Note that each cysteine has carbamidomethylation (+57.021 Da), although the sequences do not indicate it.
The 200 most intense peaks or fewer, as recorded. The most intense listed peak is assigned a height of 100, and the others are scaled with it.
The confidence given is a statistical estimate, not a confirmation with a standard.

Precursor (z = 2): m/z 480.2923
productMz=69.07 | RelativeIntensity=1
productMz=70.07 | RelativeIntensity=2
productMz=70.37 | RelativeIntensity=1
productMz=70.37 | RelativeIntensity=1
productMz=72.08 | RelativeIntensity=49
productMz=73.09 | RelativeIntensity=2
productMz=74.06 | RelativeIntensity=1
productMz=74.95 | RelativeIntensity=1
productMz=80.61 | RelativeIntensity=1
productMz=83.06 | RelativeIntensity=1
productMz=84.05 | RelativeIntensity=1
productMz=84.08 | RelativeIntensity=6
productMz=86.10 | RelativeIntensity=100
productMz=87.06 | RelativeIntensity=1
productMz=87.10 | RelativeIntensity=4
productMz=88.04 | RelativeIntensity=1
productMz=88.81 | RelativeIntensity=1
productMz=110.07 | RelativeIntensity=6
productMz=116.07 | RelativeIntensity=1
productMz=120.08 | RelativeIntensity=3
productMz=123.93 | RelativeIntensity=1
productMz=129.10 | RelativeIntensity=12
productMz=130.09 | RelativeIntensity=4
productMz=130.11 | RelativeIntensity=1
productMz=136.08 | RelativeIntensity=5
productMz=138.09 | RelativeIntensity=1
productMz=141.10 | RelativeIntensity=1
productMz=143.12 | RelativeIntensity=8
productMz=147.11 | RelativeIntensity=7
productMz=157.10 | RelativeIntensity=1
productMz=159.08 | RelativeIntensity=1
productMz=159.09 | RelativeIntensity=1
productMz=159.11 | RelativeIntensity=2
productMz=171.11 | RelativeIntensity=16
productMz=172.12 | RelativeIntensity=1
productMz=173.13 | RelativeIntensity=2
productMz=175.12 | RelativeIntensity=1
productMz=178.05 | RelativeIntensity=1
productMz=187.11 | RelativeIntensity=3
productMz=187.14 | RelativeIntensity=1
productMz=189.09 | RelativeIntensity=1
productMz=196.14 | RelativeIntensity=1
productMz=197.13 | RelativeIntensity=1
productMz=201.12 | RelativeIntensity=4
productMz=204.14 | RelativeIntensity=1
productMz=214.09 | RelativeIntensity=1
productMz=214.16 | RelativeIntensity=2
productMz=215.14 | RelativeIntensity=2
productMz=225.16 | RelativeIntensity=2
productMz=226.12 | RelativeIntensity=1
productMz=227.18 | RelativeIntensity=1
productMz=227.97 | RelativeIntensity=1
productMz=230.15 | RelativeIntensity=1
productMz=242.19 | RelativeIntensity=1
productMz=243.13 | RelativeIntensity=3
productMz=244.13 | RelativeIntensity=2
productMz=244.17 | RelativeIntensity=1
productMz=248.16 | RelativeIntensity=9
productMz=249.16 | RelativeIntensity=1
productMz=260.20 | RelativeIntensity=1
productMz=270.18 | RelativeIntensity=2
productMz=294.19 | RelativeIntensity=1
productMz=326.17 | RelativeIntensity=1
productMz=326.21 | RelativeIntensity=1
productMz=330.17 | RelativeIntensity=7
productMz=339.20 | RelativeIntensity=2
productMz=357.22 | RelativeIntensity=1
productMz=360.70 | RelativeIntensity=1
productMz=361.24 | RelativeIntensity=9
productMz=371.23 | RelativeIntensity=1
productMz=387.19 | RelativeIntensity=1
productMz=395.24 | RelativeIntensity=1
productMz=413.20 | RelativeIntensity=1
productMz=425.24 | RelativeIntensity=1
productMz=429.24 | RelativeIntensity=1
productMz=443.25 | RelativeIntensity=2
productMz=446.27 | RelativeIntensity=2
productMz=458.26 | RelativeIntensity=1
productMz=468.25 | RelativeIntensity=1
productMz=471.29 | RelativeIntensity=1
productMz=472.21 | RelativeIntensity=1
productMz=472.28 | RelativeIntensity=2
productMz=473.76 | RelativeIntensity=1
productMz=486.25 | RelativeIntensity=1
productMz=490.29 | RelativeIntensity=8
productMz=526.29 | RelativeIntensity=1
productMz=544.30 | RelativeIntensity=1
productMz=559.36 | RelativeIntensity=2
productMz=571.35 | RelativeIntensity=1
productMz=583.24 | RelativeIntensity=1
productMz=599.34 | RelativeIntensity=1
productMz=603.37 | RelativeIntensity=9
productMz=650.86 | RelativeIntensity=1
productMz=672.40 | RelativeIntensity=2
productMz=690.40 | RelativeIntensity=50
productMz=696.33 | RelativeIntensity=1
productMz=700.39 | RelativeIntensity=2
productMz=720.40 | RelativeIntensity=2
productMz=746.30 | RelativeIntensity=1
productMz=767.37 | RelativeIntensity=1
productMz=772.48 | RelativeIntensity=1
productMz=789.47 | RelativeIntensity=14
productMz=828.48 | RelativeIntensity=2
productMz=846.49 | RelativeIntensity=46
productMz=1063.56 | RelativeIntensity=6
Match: LGVSLELTK
Match confidence: 99%
Molecular formula: C43H78N10O14
Error: +0.2 ppm
Backbone bonds with an ion: 8 of 8
From protein: Type IX secretion system protein PorV domain-containing protein (SAMN05444388_101379, A0A1M5GEL9)
Taxon: Flavobacterium johnsoniae
Residues whose order the peaks leave open: none
Peak assignments: 72.08 (Imm-V) | 73.09 (Imm-V M+1) | 74.06 (Imm-T) | 84.05 (Imm-E-18) | 84.08 (Imm-K-17) | 86.10 (Imm-L/I) | 87.10 (Imm-L/I M+1) | 129.10 (y(1)-18) | 130.09 (y(1)-17) | 130.11 (y(1)-18 M+1) | 143.12 (a(2)) | 147.11 (y(1)) | 157.10 (int(GV)) | 159.11 (int(VS-28)) | 171.11 (b(2)) | 172.12 (b(2) M+1) | 173.13 (int(SL-28)) | 187.11 (int(VS)) | 187.14 (int(LT-28)) | 197.13 (int(LT-18)) | 201.12 (int(SL)) | 215.14 (int(LT)) | 226.12 (int(GVS-18)) | 230.15 (y(2)-18) | 242.19 (a(3)) | 243.13 (int(LE)) | 244.13 (int(GVS)) | 248.16 (y(2)) | 249.16 (y(2) M+1) | 270.18 (b(3)) | 330.17 (int(SLE)) | 339.20 (b(4)-18) | 357.22 (b(4)) | 361.24 (y(3)) | 395.24 (y(7)^2+) | 429.24 (int(VSLE)) | 443.25 (int(SLEL)) | 471.29 (parent-18^2+) | 472.28 (y(4)-18) | 490.29 (y(4)) | 571.35 (a(6)) | 599.34 (b(6)) | 603.37 (y(5)) | 672.40 (y(6)-18) | 690.40 (y(6)) | 789.47 (y(7)) | 828.48 (y(8)-18) | 846.49 (y(8))

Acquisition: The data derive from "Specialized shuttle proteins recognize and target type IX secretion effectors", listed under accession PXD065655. Sample origin: Flavobacterium johnsoniae. Recorded for this sample: strain: CJ1827 (streptomycin-resistant derivative of ATCC 17061); material: cell lysate; medium: Casitone Yeast Extract (CYE); extract: anti-GFP co-immunoprecipitation after DSSO cross-linking. Cleaved with trypsin. MS instrument: Q Exactive Plus. Charge deconvolution was applied to those fragments whose charge was readable.